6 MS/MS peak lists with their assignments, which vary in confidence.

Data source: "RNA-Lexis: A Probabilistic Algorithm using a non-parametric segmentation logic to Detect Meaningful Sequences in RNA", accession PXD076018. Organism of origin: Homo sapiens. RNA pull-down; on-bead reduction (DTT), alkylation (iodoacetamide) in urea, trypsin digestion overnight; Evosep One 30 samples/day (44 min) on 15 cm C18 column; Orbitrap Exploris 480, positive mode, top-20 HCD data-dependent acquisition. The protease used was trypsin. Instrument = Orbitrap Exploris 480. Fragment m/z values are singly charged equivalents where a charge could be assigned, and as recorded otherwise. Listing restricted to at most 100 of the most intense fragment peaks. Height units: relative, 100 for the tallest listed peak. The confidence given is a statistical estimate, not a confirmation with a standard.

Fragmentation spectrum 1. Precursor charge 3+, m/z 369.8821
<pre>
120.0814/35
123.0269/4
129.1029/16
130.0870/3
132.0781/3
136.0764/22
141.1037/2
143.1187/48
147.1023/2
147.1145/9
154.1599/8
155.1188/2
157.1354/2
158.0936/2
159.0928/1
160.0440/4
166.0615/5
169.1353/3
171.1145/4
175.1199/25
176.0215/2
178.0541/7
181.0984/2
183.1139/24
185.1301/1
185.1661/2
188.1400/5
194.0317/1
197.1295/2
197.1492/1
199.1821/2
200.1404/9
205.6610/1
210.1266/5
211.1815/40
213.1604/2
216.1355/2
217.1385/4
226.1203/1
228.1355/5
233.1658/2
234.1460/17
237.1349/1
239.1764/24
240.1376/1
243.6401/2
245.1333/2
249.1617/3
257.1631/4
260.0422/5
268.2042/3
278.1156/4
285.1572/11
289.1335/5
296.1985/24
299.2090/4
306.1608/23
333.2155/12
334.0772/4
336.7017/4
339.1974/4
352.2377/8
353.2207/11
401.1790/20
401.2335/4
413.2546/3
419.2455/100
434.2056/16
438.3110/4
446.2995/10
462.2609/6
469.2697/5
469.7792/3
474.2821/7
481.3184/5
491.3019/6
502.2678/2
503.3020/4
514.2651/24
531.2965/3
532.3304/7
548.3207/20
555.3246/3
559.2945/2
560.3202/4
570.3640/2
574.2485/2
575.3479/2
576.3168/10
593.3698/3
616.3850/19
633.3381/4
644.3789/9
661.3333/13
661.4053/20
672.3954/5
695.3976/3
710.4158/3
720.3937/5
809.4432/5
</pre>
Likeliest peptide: REDLFIVSK as its M+1 isotope
Match confidence: 35%
Could also be: KLNGLYPFR 15%; KLNGYLPFR 10%; anything else 40%
Observed mass: 1106.624 Da (M+1 peak)
Peak labels, assuming the first: 120.0814: immonium F, 129.1029: y(1)-H2O, 130.0870: y(1)-NH3, 147.1145: y(1), 216.1355: y(2)-H2O, 234.1460: y(2), 333.2155: y(3), 401.1790: b(3), 446.2995: y(4), 514.2651: b(4), 593.3698: y(5), 633.3381: a(5), 661.3333: b(5)

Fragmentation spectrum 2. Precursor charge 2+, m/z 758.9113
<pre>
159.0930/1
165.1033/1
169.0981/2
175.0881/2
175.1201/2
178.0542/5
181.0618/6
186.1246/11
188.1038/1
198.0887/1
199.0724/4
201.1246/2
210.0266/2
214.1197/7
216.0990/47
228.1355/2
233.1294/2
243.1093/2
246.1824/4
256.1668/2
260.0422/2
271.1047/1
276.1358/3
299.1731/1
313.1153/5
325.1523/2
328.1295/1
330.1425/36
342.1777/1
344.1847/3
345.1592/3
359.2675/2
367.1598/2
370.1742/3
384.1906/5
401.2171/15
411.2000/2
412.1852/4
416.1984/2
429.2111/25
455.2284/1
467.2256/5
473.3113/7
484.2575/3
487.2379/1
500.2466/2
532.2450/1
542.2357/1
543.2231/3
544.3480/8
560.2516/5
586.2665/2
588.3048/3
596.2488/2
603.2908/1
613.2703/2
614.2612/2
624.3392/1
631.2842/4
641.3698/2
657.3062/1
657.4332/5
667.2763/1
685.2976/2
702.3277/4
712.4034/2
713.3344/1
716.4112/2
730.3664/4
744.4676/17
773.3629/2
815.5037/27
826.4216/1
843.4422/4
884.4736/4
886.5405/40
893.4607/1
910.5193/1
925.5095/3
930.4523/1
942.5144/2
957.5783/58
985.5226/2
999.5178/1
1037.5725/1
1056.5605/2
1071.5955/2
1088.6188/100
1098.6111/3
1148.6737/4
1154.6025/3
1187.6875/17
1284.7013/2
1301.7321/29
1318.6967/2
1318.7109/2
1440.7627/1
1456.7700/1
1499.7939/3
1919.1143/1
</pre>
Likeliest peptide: SQNVMAAASIANIVK
Match confidence: 99%
PTMs: none; Molecular formula: C64H113N19O21S; Precursor mass error: +0.1 ppm; Observed mass: 1515.808 Da; Order not shown by the fragments: S1-Q2, V14-K15
Peak labels: 186.1246: internal NV-CO, 188.1038: a(2), 198.0887: b(2)-H2O, 199.0724: b(2)-NH3, 201.1246: internal SI, 214.1197: internal NV, 216.0990: b(2), 228.1355: internal NI, 243.1093: internal QN, 246.1824: y(2), 299.1731: internal IAN, 313.1153: b(3)-NH3, 330.1425: b(3), 342.1777: internal QNV, 345.1592: internal NVM, 359.2675: y(3), 401.2171: a(4), 411.2000: b(4)-H2O, 412.1852: b(4)-NH3, 416.1984: internal NVMA, 429.2111: b(4), 473.3113: y(4), 543.2231: b(5)-NH3, 544.3480: y(5), 560.2516: b(5), 603.2908: a(6), 614.2612: b(6)-NH3, 631.2842: b(6), 657.4332: y(6), 685.2976: b(7)-NH3, 702.3277: b(7), 744.4676: y(7), 773.3629: b(8), 815.5037: y(8), 886.5405: y(9), 957.5783: y(10), 1071.5955: y(11)-NH3, 1088.6188: y(11), 1187.6875: y(12), 1284.7013: y(13)-NH3, 1301.7321: y(13)

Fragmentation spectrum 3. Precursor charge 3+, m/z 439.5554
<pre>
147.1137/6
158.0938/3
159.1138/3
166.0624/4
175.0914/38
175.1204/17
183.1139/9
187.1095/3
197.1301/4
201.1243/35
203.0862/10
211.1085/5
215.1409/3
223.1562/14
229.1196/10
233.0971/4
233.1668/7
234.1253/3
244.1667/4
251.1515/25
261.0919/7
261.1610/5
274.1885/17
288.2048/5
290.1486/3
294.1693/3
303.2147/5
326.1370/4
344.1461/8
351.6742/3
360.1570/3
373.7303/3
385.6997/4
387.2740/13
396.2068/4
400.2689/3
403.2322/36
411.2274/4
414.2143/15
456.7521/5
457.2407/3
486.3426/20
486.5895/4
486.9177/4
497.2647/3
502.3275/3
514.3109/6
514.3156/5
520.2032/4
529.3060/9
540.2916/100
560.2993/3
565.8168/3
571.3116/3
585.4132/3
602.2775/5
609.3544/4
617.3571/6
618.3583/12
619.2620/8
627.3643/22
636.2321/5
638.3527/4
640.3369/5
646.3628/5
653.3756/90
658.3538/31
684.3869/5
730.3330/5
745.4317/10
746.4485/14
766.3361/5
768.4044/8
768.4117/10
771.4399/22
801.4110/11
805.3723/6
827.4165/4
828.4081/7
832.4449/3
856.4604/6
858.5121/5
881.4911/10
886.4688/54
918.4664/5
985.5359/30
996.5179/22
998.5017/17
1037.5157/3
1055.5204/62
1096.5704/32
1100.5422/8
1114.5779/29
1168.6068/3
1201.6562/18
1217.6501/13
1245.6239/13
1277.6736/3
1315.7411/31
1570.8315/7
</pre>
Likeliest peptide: AMEVDIEERPK
Match confidence: 99%
PTMs: none; Molecular formula: C55H93N15O20S; Precursor mass error: +0.1 ppm; Observed mass: 1315.644 Da; Order not shown by the fragments: none
Peak labels: 147.1137: y(1), 175.0914: a(2), 203.0862: b(2), 244.1667: y(2), 326.1370: internal EVD-H2O, 344.1461: internal EVD, 400.2689: y(3), 658.3538: y(5), 771.4399: y(6), 886.4688: y(7), 985.5359: y(8), 1096.5704: y(9)-H2O, 1114.5779: y(9), 1245.6239: y(10)

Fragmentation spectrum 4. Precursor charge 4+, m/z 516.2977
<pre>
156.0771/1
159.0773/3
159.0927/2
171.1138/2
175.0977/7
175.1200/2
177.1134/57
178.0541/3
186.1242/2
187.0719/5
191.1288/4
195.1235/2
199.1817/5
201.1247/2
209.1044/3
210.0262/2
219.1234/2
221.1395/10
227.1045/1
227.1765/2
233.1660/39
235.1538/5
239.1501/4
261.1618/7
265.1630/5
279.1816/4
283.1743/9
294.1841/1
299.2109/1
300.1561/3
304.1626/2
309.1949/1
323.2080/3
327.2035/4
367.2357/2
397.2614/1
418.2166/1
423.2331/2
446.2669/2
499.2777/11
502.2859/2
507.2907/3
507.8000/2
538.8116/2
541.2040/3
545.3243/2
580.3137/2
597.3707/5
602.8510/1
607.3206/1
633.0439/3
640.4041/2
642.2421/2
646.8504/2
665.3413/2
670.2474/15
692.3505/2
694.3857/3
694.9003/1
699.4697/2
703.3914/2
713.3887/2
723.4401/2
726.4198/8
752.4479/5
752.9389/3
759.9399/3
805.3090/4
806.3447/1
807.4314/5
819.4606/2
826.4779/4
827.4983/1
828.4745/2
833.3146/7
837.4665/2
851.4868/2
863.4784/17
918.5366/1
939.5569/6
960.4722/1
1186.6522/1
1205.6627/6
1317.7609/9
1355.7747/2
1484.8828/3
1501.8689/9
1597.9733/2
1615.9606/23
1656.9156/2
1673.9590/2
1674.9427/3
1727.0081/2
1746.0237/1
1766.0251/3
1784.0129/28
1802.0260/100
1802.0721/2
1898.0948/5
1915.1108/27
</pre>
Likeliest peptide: FIGELGKLDLIHESILHK
Match confidence: 99%
PTMs: none; Molecular formula: C96H156N24O26; Precursor mass error: -0.3 ppm; Observed mass: 2061.162 Da; Order not shown by the fragments: G3-E4, L5-G6, L8-D9, S14-I15, L16-K18
Peak labels: 159.0773: internal GE-CO, 171.1138: internal IG, 186.1242: internal GK, 187.0719: internal GE, 199.1817: internal LI-CO, 201.1247: internal SI, 227.1765: internal LI, 233.1660: a(2), 261.1618: b(2), 299.2109: internal LGK, 300.1561: internal IGE, 397.2614: y(3), 423.2331: y(7)-H2O²⁺, 446.2669: b(12)³⁺, 545.3243: y(9)²⁺, 597.3707: y(5), 723.4401: y(12)²⁺, 726.4198: y(6), 863.4784: y(7), 1317.7609: y(11), 1484.8828: y(13)-H2O, 1615.9606: y(14), 1727.0081: y(15)-H2O, 1784.0129: y(16)-H2O, 1802.0260: y(16), 1898.0948: y(17)-NH3, 1915.1108: y(17)

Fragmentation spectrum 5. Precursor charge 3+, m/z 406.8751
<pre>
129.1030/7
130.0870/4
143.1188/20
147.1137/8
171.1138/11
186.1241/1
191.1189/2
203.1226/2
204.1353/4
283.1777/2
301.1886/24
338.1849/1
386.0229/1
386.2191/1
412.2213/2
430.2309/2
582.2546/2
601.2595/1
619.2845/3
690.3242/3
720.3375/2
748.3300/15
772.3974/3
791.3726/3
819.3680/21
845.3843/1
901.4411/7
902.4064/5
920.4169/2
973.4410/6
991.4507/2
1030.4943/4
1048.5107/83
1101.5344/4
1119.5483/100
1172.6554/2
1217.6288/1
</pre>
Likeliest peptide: VAFERGEEPGK
Match confidence: 99%
PTMs: none; Molecular formula: C53H83N15O18; Precursor mass error: -0.5 ppm; Observed mass: 1217.603 Da; Order not shown by the fragments: R5-E7
Peak labels: 129.1030: y(1)-H2O, 130.0870: y(1)-NH3, 143.1188: a(2), 147.1137: y(1), 171.1138: b(2), 186.1241: y(2)-H2O, 204.1353: y(2), 283.1777: y(3)-H2O, 301.1886: y(3), 412.2213: y(4)-H2O, 430.2309: y(4), 772.3974: y(7), 901.4411: y(8), 1030.4943: y(9)-H2O, 1048.5107: y(9), 1101.5344: y(10)-H2O, 1119.5483: y(10)

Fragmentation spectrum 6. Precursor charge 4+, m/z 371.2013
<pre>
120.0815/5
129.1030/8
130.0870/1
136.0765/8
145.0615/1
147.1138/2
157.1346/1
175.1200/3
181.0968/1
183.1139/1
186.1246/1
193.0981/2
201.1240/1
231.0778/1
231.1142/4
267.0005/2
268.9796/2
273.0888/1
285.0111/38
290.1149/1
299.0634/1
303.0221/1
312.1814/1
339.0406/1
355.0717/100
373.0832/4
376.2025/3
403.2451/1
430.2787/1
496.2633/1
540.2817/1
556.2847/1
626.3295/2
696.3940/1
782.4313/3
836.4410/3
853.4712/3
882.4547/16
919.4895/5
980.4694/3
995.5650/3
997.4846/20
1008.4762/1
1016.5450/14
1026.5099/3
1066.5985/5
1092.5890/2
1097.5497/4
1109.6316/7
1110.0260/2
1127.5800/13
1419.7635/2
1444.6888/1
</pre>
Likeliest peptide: LSAIAGSSGNKHPSR
Match confidence: 90%
PTMs: none; Molecular formula: C61H104N22O21; Precursor mass error: +1.0 ppm; Observed mass: 1480.776 Da; Order not shown by the fragments: L1-S2, A3-I4, G6-S7, S8-K11, H12-S14
Peak labels: 175.1200: y(1), 183.1139: b(2)-H2O, 201.1240: b(2), 496.2633: y(4), 882.4547: y(8), 1026.5099: y(10), 1097.5497: y(11)